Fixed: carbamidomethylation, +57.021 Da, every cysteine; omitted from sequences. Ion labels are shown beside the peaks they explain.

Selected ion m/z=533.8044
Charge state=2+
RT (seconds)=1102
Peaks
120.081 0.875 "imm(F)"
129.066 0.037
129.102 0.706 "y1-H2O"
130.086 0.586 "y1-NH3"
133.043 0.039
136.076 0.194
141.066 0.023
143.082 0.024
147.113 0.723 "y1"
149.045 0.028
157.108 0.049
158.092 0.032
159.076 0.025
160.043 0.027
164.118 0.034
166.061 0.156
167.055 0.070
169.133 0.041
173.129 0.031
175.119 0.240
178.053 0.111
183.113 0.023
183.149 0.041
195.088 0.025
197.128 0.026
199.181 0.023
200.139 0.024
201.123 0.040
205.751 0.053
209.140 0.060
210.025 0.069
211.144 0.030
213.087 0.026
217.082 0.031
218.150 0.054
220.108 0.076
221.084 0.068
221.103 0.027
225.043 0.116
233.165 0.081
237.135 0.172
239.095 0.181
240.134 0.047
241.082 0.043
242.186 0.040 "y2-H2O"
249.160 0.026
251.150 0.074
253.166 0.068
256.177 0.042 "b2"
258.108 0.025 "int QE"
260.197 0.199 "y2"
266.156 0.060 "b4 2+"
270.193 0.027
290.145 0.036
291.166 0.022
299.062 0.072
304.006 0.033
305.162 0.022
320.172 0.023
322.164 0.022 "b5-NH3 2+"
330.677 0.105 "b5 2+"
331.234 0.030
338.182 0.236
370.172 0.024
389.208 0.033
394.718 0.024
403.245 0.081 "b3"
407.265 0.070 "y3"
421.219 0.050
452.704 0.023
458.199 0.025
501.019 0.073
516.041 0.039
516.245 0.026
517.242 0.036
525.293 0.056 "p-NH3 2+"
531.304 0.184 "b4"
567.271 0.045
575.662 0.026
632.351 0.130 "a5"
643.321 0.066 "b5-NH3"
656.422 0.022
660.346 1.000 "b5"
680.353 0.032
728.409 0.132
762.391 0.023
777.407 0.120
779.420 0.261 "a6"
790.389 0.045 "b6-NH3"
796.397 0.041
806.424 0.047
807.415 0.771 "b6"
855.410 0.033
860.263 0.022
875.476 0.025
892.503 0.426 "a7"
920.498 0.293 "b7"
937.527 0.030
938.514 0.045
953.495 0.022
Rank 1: RVFQEFIK
Posterior probability: 99%
PTMs: none
Precursor error: -2.7 ppm
Cleavages seen: 6 of 7
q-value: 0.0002
Source protein: Annexin A6 (ANXA6, P08133)
Protein positions: 561-568
Species: Homo sapiens
Order not shown by the fragments: R1-V2

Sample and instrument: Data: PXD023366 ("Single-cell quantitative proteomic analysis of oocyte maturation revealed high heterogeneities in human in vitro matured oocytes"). Sample organism: Homo sapiens. Sample details: material: oocyte (single cell); time: metaphase II; treatment: in vitro maturation. Proteins were subjected to digestion with trypsin. Tandem mass spectra were obtained on Q Exactive HF by means of HCD fragmentation.